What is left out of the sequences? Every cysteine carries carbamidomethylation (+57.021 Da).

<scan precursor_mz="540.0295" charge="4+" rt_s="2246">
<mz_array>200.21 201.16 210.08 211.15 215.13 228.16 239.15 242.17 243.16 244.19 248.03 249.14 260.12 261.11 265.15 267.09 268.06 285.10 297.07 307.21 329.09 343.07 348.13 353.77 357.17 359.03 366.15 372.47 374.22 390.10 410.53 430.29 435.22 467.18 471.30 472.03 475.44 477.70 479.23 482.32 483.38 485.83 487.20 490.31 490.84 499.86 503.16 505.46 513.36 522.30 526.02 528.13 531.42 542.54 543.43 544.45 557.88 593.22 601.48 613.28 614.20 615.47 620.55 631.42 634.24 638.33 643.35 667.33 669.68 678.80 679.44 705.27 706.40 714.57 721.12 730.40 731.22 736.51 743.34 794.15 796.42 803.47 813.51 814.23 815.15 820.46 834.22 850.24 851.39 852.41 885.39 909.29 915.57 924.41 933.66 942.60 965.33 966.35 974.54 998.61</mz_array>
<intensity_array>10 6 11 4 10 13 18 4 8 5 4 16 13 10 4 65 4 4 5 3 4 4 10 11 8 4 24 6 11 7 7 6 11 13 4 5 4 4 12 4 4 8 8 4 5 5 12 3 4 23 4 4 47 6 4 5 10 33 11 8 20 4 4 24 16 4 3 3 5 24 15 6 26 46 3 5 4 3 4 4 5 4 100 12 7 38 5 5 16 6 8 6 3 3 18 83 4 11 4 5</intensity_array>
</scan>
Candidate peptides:
1) IEPHHTAVLGEGDAVQLENK: very strong, 99%
Modified residues: none; Mass error: +1.2 ppm; Cleavages seen: 10 of 19; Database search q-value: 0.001; Taxon: Mus musculus; Neutral mass: 2156.089 Da; Order not shown by the fragments: I1-H4, T6-V8, G10-E11, G12-D13, E18-K20
Assignments: 215.13 (a_2), 239.15 (b_4²⁺), 243.16 (b_2 or y_2-H2O), 390.10 (y_3), 503.16 (y_4), 593.22 (b_11²⁺), 614.20 (b_5), 631.42 (y_5), 678.80 (b_13²⁺), 714.57 (b_14²⁺), 730.40 (y_6), 885.39 (b_8), 998.61 (b_9)

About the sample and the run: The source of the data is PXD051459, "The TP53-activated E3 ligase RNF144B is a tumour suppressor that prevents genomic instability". The sample under study is from Mus musculus. The sample: material: oncogene-expressing (E1A, HRas G12V) mouse embryonic fibroblasts; genotype: control shRNA (Renilla); medium: DMEM with 10% FBS. Enzyme: trypsin. Mass spectrometer Orbitrap Eclipse, fragmentation HCD. The fragment scans are low resolution (about ±0.5 m/z).